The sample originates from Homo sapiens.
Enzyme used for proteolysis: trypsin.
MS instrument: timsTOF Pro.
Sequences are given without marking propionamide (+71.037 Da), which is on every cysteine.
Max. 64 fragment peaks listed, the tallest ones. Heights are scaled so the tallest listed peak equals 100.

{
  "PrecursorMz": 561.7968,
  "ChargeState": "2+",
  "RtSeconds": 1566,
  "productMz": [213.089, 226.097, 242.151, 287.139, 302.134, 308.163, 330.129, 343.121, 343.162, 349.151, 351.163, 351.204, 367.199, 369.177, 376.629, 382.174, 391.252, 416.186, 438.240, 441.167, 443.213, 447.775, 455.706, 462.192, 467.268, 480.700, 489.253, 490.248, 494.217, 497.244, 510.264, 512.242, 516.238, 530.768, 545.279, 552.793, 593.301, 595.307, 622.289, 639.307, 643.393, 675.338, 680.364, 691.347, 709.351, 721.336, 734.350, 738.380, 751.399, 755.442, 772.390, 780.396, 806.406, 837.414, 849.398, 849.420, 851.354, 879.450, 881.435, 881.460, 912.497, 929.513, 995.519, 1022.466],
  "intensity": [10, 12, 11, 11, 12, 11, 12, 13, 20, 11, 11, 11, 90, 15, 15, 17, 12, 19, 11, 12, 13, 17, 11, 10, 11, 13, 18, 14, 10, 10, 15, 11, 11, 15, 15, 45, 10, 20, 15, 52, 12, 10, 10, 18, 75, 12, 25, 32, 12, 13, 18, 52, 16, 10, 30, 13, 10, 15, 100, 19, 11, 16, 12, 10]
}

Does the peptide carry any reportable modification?
Negative.

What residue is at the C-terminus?
Lysine [K].

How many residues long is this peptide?
10 residues long.

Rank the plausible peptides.
QITANEVYGK
Reliability: 0.99

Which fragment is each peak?
242.151,b2
343.162,internal NEV
367.199,y3
489.253,y9-NH3(2+)
510.264,b5-H2O
552.793,precursor-H2O(2+)
595.307,y5
639.307,b6-H2O
691.347,y6-H2O
709.351,y6
738.380,b7-H2O
780.396,y7
881.435,y8